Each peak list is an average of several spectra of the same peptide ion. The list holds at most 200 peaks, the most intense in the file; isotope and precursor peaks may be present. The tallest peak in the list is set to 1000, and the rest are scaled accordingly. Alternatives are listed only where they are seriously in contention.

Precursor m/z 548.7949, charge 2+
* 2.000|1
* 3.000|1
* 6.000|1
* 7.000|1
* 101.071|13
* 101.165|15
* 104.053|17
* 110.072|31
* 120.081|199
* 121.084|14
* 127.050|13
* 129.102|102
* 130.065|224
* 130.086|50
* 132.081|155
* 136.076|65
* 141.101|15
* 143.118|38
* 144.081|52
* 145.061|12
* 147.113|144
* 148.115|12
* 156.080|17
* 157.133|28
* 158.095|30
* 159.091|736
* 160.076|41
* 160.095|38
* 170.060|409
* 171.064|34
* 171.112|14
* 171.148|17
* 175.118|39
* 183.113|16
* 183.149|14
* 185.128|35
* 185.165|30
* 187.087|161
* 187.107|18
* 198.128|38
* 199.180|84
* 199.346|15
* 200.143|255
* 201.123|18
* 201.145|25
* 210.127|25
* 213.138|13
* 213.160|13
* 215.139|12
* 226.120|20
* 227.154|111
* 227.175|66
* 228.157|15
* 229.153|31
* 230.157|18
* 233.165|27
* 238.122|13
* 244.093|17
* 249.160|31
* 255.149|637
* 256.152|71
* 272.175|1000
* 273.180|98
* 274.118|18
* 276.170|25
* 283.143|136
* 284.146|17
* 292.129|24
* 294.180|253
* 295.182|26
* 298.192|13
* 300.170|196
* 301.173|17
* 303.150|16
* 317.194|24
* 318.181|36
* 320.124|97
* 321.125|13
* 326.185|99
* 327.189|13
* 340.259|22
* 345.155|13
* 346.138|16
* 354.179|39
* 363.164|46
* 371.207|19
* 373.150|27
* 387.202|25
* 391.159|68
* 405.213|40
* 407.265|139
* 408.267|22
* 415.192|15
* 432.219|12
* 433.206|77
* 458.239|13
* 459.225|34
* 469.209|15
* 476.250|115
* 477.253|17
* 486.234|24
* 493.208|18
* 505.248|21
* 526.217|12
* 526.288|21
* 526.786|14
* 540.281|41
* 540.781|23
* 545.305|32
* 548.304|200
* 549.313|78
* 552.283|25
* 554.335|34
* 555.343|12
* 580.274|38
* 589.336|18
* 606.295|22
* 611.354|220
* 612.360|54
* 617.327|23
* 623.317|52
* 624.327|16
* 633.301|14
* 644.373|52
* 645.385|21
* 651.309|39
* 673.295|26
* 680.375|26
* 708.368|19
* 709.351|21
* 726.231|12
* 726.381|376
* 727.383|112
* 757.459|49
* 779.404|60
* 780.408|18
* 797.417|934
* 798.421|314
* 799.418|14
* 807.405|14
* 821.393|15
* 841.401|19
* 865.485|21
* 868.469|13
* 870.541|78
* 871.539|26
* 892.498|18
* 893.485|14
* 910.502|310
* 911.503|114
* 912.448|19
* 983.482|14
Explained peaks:
147.113,y1 +K
294.180,y2 +F
407.265,y3 +L
554.335,y4 +F
611.354,y5 +G
726.381,y6 +N[+0.9840]
797.417,y7 +A
910.502,y8 +L
300.170,b2 +WL
371.207,b3 +A
486.234,b4 +N[+0.9840]
129.102,y1-H2O
130.086,y1-NH3
276.170,y2-H2O
709.351,y6-NH3
469.209,b4-NH3
673.295,b6-NH3
272.175,a2
458.239,a4
540.281,p-NH3^2
157.133,LA-CO internal
185.128,LA internal
244.093,AN[+0.9840]G internal
318.181,GFL internal
320.124,N[+0.9840]GF internal
391.159,AN[+0.9840]GF internal
433.206,N[+0.9840]GFL internal
120.081,immonium F
159.091,immonium W
121.084,immonium F isotope
148.115,y1 isotope
160.095,immonium W isotope
273.180,a2 isotope
295.182,y2 isotope
301.173,b2 isotope
321.125,N[+0.9840]GF internal isotope
408.267,y3 isotope
540.781,p-NH3^2 isotope
555.343,y4 isotope
612.360,y5 isotope
727.383,y6 isotope
798.421,y7 isotope
799.418,y7 2nd isotope
911.503,y8 isotope
Peptide: WLAN[+0.9840]GFLFK [99%]
Modifications: deamidation on N4; Formula: C56H77N11O12; Calculated monoisotopic mass: 1095.5753 Da; Cleavages seen: 8 of 8

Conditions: Sample species: Escherichia coli. The peptide ions were fragmented by HCD.